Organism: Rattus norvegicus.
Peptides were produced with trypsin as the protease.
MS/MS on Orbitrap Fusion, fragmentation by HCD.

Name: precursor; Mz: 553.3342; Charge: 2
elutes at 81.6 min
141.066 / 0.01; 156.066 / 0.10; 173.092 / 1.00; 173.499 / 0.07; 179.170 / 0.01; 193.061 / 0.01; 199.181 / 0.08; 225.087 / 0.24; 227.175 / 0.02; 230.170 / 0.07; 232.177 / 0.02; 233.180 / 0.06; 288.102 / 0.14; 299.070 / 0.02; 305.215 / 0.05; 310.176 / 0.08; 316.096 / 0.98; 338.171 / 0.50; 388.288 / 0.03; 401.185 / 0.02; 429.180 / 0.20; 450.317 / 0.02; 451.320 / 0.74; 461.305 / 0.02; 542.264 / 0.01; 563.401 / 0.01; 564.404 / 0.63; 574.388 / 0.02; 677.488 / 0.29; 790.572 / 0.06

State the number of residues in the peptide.
Length: 7 residues.

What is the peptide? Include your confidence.
[Acetyl]-MSAPLLK[TMTpro]
Estimated probability: 0.95

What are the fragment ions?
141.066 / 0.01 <unknown>; 156.066 / 0.10 <unknown>; 173.092 / 1.00 <unknown>; 173.499 / 0.07 <unknown>; 179.170 / 0.01 <unknown>; 193.061 / 0.01 <unknown>; 199.181 / 0.08 <unknown>; 225.087 / 0.24 <unknown>; 227.175 / 0.02 <unknown>; 230.170 / 0.07 <unknown>; 232.177 / 0.02 <unknown>; 233.180 / 0.06 <unknown>; 288.102 / 0.14 <unknown>; 299.070 / 0.02 <unknown>; 305.215 / 0.05 <whole tag>; 310.176 / 0.08 <unknown>; 316.096 / 0.98 <unknown>; 338.171 / 0.50 <unknown>; 388.288 / 0.03 <unknown>; 401.185 / 0.02 <a4>; 429.180 / 0.20 <b4>; 450.317 / 0.02 <unknown>; 451.320 / 0.74 <y1>; 461.305 / 0.02 <unknown>; 542.264 / 0.01 <b5>; 563.401 / 0.01 <unknown>; 564.404 / 0.63 <y2>; 574.388 / 0.02 <unknown>; 677.488 / 0.29 <y3>; 790.572 / 0.06 <unknown>

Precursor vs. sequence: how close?
The error is +0.1 ppm, given a calculated m/z of 553.3342.